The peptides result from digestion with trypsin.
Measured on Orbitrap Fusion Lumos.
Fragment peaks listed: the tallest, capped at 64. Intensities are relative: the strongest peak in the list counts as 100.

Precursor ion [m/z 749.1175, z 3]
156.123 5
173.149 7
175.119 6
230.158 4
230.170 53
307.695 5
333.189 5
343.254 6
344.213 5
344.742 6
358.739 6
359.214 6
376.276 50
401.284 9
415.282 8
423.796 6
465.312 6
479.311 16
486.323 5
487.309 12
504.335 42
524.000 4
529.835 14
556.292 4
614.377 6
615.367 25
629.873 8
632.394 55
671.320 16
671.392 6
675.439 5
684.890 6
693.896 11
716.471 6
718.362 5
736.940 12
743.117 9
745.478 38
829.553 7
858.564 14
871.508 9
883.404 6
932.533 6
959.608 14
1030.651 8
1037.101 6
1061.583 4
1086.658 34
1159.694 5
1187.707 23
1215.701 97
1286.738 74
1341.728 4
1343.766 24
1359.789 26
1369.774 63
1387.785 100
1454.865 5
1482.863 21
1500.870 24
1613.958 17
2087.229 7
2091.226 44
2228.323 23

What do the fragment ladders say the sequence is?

The precursor appears at m/z 749.1175 with charge 3+; its neutral mass is 2244.331 Da.

y series, reading in from the C-terminus, initial value water plus a proton (19.018):
y1 376.276: +357.258 = K(+229.16)
y2 504.335: +128.059 = Q
y3 632.394: +128.059 = Q
y4 745.478: +113.084 = L/I
y5 858.564: +113.086 = L/I
y6 959.608: +101.044 = T
y7 1030.651: +71.043 = A
y8 1159.694: +129.043 = E
Step from the final y ion to the whole peptide (MH+): 1085.64 = a gap that this step does not resolve

b series, N-terminal residue first, counted from a proton (1.007):
b1 359.214: +358.207 = E with the terminal +229.16
b2 716.471: +357.257 = K(+229.16)
b3 829.553: +113.082 = L/I
b5 1086.658: +257.105 = maybe A + W, or E + Q; order not shown
b6 1215.701: +129.043 = E
b7 1286.738: +71.037 = A
b8 1387.785: +101.047 = T
b9 1500.870: +113.085 = L/I
b10 1613.958: +113.088 = L/I
Beyond the last b ion, up to the whole peptide (MH+, less water): 613.37 = a gap that this step does not resolve

Combined: [TMT6plex]-EK[TMT6plex]L<gap 257.105>EATLLQQK[TMT6plex]. These steps give only the mass of each gap. Each L may be isoleucine.

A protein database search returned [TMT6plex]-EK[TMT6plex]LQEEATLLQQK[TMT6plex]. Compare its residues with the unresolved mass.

- QE: calculated 257.101, observed 257.105
Total: 2244.330 Da calculated, 2244.331 Da from the precursor.

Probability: 99%
Assigned peaks:
230.170  intact tag
358.739  b2++
359.214  b1+
376.276  y1+
415.282  b3++
479.311  b4++
486.323  y2-H2O+
487.309  y2-NH3+
504.335  y2+
615.367  y3-NH3+
632.394  y3+
716.471  b2+
743.117  precursor-H2O+++
745.478  y4+
829.553  b3+
858.564  y5+
871.508  b11++
959.608  y6+
1030.651  y7+
1086.658  b5+
1159.694  y8+
1187.707  a6+
1215.701  b6+
1286.738  b7+
1359.789  a8+
1369.774  b8-H2O+
1387.785  b8+
1482.863  b9-H2O+
1500.870  b9+
1613.958  b10+